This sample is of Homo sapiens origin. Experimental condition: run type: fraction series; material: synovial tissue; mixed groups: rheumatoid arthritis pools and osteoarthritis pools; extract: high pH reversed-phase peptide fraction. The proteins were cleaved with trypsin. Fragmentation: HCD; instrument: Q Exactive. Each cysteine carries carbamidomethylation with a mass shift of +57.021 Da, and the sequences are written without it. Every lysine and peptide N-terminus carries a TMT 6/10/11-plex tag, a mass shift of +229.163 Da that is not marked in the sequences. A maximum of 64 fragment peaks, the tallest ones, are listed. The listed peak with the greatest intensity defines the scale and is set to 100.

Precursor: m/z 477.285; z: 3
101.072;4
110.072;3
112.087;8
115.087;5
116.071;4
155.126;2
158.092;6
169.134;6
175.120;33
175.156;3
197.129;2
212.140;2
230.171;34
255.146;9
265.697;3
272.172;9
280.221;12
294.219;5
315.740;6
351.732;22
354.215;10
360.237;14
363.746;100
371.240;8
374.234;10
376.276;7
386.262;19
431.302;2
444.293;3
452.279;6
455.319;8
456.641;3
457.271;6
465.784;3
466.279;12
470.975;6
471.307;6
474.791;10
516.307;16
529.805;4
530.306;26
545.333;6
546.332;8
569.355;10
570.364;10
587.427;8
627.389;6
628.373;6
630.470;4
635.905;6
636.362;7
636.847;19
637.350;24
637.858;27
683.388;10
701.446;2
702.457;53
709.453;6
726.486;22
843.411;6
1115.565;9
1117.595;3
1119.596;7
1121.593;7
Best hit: KCPSQPVR
Estimated confidence: highly likely
Close rivals: n/a
Mods: only the fixed ones
Elemental formula: C56[13C]8H110N16[15N]2O16S
Theoretical neutral mass: 1428.8277 Da
Bond coverage: 5 of 7
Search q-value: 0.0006
Protein: Procollagen C-endopeptidase enhancer 1 (PCOLCE, Q15113)
Location: 436-443
Fragment ions:
101.072;4 imm. Q
110.072;3 ?
112.087;8 imm. R-17
115.087;5 ?
116.071;4 ?
155.126;2 ?
158.092;6 y1-17
169.134;6 ?
175.120;33 y1
175.156;3 ?
197.129;2 ?
212.140;2 ?
230.171;34 whole tag
255.146;9 ?
265.697;3 ?
272.172;9 ?
280.221;12 ?
294.219;5 b1(2+)
315.740;6 ?
351.732;22 ?
354.215;10 y3-17
360.237;14 ?
363.746;100 ?
371.240;8 y3
374.234;10 b2(2+)
376.276;7 ?
386.262;19 ?
431.302;2 ?
444.293;3 ?
452.279;6 ?
455.319;8 ?
456.641;3 ?
457.271;6 b4-18(2+)
465.784;3 ?
466.279;12 b4(2+)
470.975;6 ?
471.307;6 ?
474.791;10 ?
516.307;16 ?
529.805;4 ?
530.306;26 b5(2+)
545.333;6 ?
546.332;8 ?
569.355;10 ?
570.364;10 ?
587.427;8 b1
627.389;6 ?
628.373;6 b7(2+)
630.470;4 ?
635.905;6 ?
636.362;7 ?
636.847;19 ?
637.350;24 ?
637.858;27 ?
683.388;10 y6
701.446;2 ?
702.457;53 ?
709.453;6 ?
726.486;22 ?
843.411;6 y7
1115.565;9 ?
1117.595;3 ?
1119.596;7 ?
1121.593;7 ?